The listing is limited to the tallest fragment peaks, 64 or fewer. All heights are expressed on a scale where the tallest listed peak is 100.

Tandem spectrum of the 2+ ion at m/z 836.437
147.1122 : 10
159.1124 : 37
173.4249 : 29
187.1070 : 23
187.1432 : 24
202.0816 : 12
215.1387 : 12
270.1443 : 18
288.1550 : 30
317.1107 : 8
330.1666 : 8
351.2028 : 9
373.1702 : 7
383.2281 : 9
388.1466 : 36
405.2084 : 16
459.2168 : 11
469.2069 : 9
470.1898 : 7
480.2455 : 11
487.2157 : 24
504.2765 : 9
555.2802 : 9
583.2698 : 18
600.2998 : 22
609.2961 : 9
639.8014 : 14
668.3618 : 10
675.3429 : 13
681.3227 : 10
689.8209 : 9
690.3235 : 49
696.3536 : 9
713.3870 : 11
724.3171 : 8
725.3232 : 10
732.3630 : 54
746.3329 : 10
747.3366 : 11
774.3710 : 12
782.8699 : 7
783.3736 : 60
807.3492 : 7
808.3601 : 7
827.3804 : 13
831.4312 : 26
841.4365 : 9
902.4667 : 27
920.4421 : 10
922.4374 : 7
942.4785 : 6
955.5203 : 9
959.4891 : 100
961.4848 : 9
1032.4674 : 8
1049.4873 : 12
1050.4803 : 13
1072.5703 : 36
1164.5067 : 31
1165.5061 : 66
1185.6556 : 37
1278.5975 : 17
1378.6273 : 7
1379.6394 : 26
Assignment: NSDAVLLGAVGGNVGNSK
Certainty: very strong, 99%
Not ruled out: none in contention
PTMs: none | Calculated monoisotopic mass: 1670.8588 Da | Intensity explained: 44% | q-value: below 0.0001 | Species: [Clostridium] asparagiforme
Assigned peaks:
y11: 959.4891
y8: 732.3630
y13: 1185.6556
y12: 1072.5703
b4: 388.1466
y10: 902.4667
y9: 831.4312
b5: 487.2157
b6: 600.2998
b6-NH3: 583.2698
y4: 405.2084
y7: 675.3429
b2: 202.0816
y11++: 480.2455
a5: 459.2168
b7: 713.3870
y1: 147.1122
b9: 841.4365
y5: 504.2765
b7-NH3: 696.3536
b5-H2O: 469.2069
b3: 317.1107
b5-NH3: 470.1898
internal SDAV: 373.1702

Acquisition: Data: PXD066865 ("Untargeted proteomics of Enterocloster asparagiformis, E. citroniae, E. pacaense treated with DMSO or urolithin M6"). Sample conditions: material: cell lysate; treatment: vehicle (DMSO); time: 4 h. The protease here was trypsin. Tandem mass spectra were obtained on Orbitrap Fusion.